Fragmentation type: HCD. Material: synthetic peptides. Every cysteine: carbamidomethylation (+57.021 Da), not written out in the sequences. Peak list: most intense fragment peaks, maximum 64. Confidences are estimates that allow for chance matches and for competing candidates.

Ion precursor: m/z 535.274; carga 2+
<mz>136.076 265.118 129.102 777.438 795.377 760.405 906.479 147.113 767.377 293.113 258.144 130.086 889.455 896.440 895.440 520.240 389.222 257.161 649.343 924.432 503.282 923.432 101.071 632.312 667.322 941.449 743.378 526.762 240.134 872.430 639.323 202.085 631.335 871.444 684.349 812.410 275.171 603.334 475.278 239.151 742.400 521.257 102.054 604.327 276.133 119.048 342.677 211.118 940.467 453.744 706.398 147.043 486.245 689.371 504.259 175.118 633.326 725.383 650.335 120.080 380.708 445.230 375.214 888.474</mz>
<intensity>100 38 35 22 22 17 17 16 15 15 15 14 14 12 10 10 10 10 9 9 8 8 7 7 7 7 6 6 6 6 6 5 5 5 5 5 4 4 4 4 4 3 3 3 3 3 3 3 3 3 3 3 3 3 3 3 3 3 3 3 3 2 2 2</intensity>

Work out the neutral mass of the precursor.
Result 1068.533 Da; calc: (m/z − 1.00728) × 2.

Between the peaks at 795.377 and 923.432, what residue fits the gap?
The spacing of 128.055 matches glutamine (Q), whose residue mass is 128.059.

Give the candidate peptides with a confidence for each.
YEARFQQK (99%)

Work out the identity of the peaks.
- Imm-Y, 136.076
- a2, 265.118
- y1-H2O, 129.102
- y6, 777.438
- b6, 795.377
- y6-NH3, 760.405
- y7, 906.479
- y1, 147.113
- b2, 293.113
- y2-NH3, 258.144
- y1-NH3, 130.086
- y7-NH3, 889.455
- a7, 895.440
- y6++, 389.222
- y2-H2O, 257.161
- b7 M+1, 924.432
- b7, 923.432
- Imm-Q, 101.071
- b5, 667.322
- precursor-NH3++, 526.762
- a5, 639.323
- y2, 275.171
- Imm-E, 102.054
- int. FQ, 276.133
- y7++, 453.744
- y5, 706.398
- y5-NH3, 689.371
- int. EARF, 504.259
- Imm-F, 120.080
- y6-NH3++, 380.708
- y7-NH3++, 445.230
- int. ARF, 375.214
- y7-H2O, 888.474